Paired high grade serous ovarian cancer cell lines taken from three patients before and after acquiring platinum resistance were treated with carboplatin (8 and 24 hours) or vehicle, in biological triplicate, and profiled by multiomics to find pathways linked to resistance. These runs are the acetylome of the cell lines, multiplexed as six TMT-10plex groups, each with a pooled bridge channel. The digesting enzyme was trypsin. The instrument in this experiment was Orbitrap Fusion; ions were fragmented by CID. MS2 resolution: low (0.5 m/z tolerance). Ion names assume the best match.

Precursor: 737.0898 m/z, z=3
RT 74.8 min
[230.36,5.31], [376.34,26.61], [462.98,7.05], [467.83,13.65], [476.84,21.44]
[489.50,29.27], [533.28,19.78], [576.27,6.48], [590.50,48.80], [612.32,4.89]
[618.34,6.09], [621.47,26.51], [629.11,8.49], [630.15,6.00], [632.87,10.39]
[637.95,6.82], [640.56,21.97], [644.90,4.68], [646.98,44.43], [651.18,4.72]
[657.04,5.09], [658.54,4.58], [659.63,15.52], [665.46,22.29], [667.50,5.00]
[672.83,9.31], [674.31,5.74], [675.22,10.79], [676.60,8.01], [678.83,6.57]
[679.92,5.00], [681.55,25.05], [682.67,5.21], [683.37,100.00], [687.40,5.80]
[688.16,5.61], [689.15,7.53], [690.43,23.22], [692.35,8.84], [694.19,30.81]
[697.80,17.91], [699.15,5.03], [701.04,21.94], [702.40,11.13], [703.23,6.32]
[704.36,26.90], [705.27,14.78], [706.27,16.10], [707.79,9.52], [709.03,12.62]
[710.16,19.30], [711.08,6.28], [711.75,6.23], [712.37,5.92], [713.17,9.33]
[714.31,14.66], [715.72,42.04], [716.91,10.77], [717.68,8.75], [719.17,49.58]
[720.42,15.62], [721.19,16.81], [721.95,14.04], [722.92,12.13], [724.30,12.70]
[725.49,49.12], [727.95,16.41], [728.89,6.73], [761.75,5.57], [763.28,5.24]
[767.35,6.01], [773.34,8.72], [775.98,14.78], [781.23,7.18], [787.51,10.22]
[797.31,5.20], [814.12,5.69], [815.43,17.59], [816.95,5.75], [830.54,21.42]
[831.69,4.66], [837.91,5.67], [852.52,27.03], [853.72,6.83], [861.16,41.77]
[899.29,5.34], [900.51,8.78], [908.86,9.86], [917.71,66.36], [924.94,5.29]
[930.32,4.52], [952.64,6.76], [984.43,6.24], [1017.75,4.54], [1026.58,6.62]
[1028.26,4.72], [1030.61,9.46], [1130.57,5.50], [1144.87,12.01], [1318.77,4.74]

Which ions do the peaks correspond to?
y1 +K[TMT6plex] 376.34, y2 +I 489.50, y3 +K[Acetyl] 659.63, y4 +N 773.34, y5 +G 830.54, y7 +LS 1030.61, y8 +N 1144.87, b4 714.31, b5 +T 815.43, b6 +H 952.64, b6^2 476.84, b7^2 +L 533.28, b8^2 +N 590.50, b9^2 +L 646.98, b10^2 +S 690.43, b11^2 +G 719.17, b12^2 +N 775.98, b13^2 +K[Acetyl] 861.16, y6-NH3 900.51, b10-H2O^2 681.55, b11-H2O^2 710.16, a5 787.51, y6 or b14^2 917.71, y5 13C 831.69

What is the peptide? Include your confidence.
[TMT6plex]-C[Carbamidomethyl]PNLTHLNLSGNK[Acetyl]IK[TMT6plex]
ID confidence: 0.99

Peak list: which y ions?
y1, y2, y3, y4, y5, y7 and y8.

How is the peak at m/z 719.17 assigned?
You are looking at b11^2 at m/z 719.17, which corresponds to the first 11 residues (CPNLTHLNLSG), charge 2+.

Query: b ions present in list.
b4, b5, b6, b7, b8, b9, b10, b11, b12 and b13.

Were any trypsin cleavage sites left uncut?
Missed cleavages: none.